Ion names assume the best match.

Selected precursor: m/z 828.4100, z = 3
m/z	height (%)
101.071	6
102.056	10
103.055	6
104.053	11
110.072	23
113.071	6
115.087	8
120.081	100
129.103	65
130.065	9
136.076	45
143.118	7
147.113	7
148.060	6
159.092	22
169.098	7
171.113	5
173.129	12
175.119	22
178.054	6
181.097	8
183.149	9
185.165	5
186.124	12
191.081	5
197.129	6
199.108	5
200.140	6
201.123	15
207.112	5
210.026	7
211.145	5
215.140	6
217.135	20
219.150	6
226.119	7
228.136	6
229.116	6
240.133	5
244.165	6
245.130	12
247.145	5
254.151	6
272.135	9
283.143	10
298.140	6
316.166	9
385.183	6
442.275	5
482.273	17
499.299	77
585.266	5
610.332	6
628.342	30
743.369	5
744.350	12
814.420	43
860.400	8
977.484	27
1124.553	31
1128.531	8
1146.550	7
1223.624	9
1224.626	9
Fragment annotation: immonium E at 102.056, immonium F at 120.081, immonium Y at 136.076, immonium W at 159.092, b2-NH3 at 169.098, int. SL-CO at 173.129, y1 at 175.119, int. PL-CO at 183.149, b2 at 186.124, int. LN-CO at 200.140, int. SL at 201.123, int. PL at 211.145, int. PF-CO at 217.135, int. VF-CO at 219.150, int. LN at 228.136, int. LD at 229.116, int. PF at 245.130, int. VF at 247.145, y2-NH3 at 272.135, b3-NH3 at 298.140, int. PFA at 316.166, y4-NH3 at 482.273, y4 at 499.299, y5-H2O at 610.332, y5 at 628.342, b7 at 744.350, y6 at 814.420, y7 at 977.484, y8 at 1124.553, b11-H2O at 1128.531, b11 at 1146.550, y9 at 1223.624, y9 isotope at 1224.626
Ranking:
1) GKELDSNPFASLVFYWEPLNR with an M+1 precursor	fairly high
Theoretical neutral mass: 2481.2329 Da; Matched intensity: 69%; Cleavages seen: 10 of 20; Organism: Homo sapiens; Neutral mass: 2482.208 Da (M+1 peak)

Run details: The sample was prepared from Homo sapiens. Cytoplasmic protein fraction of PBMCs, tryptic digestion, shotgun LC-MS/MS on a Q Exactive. Conditions of this sample: material: peripheral blood mononuclear cells; treatment: inflammatory stimulation; extract: cytoplasmic protein fraction; method: Q Exactive, shotgun LC-MS/MS. The digestion used trypsin. Fragmentation by HCD.